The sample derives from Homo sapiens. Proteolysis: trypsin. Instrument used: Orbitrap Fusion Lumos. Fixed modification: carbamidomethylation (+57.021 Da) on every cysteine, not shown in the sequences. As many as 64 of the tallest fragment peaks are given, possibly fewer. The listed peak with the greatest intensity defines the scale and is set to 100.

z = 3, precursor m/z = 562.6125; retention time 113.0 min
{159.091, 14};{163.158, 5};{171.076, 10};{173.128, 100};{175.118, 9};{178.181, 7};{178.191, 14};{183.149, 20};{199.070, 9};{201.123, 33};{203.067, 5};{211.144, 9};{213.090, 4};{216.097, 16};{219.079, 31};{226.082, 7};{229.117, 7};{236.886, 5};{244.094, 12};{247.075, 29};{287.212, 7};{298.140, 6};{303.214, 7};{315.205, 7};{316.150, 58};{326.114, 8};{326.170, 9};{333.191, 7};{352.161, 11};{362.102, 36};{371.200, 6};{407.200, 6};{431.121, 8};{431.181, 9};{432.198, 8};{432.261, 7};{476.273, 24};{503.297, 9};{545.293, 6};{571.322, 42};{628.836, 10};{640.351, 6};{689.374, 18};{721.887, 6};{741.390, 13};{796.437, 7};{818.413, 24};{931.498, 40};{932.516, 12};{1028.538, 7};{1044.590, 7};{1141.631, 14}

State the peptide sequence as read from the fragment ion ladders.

For precursor m/z 562.6125 and charge 3+: neutral mass 1684.816 Da.

y series read C-terminus first; origin at water plus a proton (19.018):
y1 175.118: +156.100 = R
y2 303.214: +128.096 = K
y3 432.261: +129.047 = E
y4 503.297: +71.036 = A
y5 689.374: +186.077 = W
y6 818.413: +129.039 = E
y7 931.498: +113.085 = L/I
y8 1044.590: +113.092 = L/I
y9 1141.631: +97.041 = P
Gap from the last y ion to MH+: 544.19 = a gap (residues unknown)

The steps fix (544.19 Da)PLLEWAEKR, where a mass stands for residues that they leave open. Each L may be isoleucine.

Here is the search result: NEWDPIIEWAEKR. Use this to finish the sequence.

544.19 = NEWD (calculated 544.192)
Calculated mass 1684.821 Da; observed 1684.816 Da.

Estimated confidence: very strong, 99%
Labelled peaks: {"imm. W": 159.091, "y1+": 175.118, "a2+": 216.097, "b2-H2O+": 226.082, "b2+": 244.094, "y2+": 303.214, "int. DPI": 326.170, "y3+": 432.261, "y4+": 503.297, "y9++": 571.322, "y10++": 628.836, "y5+": 689.374, "y11++": 721.887, "y6+": 818.413, "y7+": 931.498, "y8+": 1044.590, "y9+": 1141.631}